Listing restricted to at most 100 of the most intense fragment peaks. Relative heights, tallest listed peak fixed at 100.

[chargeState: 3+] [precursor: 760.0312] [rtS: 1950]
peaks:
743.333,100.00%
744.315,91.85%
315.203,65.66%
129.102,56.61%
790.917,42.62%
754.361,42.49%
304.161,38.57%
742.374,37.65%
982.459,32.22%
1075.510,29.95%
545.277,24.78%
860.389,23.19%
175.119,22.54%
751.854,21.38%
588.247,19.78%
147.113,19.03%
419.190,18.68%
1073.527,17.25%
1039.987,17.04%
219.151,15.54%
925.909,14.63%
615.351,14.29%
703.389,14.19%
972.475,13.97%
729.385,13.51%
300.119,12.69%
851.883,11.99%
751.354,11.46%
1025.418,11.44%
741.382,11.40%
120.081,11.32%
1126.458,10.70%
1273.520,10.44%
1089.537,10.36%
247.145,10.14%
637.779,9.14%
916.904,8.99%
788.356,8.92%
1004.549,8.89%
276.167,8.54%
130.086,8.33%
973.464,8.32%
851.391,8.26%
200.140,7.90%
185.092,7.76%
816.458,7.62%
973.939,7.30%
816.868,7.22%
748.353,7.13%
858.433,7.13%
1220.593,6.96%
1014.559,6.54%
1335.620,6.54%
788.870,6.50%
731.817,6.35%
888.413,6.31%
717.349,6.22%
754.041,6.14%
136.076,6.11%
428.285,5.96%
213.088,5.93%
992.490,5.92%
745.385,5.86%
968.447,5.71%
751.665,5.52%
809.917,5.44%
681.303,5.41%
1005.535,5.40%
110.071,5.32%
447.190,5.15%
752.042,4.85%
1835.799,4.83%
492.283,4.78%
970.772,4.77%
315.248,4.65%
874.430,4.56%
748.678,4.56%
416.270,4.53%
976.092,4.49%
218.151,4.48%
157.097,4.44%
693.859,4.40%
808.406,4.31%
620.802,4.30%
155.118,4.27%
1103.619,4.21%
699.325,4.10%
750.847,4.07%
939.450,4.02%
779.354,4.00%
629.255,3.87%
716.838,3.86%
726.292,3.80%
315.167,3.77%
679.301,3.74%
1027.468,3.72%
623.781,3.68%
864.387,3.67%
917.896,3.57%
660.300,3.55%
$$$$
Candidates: {"KADSEEERDDVSTLGSMLPAK": 0.99}
Modifications: none | Chemical formula: C93H156N26O38S | Precursor mass error: -3.4 ppm | Cleavages seen: 17 of 20 | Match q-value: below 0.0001 | Source protein: Polyhomeotic-like protein 1 (PHC1, P78364) | Protein's organism: Homo sapiens | Precursor neutral mass: 2277.072 Da | Order not fixed by the main ion series: S4-E5, R8-D10
Peak identities: 129.10 (y1-H2O); 130.09 (y1-NH3); 147.11 (y1); 200.14 (b2); 218.15 (y2); 315.17 (b3); 315.20 (y3); 428.29 (y4); 588.25 (b10(2+)); 629.26 (b11-NH3(2+)); 637.78 (b11(2+)); 681.30 (b12(2+)); 703.39 (y7); 731.82 (b13(2+)); 745.39 (y14(2+)); 754.04 (parent-H2O(3+)); 754.36 (parent-NH3(3+)); 779.35 (b14-H2O(2+)); 788.36 (b14(2+)); 809.92 (y15(2+)); 816.46 (y8); 816.87 (b15(2+)); 851.39 (b16-H2O(2+)); 851.88 (b16-NH3(2+)); 860.39 (b16(2+)); 874.43 (y16(2+)); 916.90 (b17-H2O(2+)); 925.91 (b17(2+)); 973.46 (y18-H2O(2+)); 973.94 (b18-NH3(2+)); 982.46 (b18(2+)); 1004.55 (y10); 1039.99 (y19(2+)); 1075.51 (y20(2+)); 1103.62 (y11)

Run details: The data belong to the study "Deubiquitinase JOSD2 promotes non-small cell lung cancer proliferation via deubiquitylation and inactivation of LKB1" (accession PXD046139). Sample organism: Homo sapiens. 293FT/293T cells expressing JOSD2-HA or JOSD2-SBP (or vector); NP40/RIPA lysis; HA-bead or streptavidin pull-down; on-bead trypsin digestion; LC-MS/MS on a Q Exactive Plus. Experimental condition: material: cell lysate affinity pull-down. The proteins underwent trypsin digestion. The instrument was Q Exactive Plus, and the fragmentation method was HCD.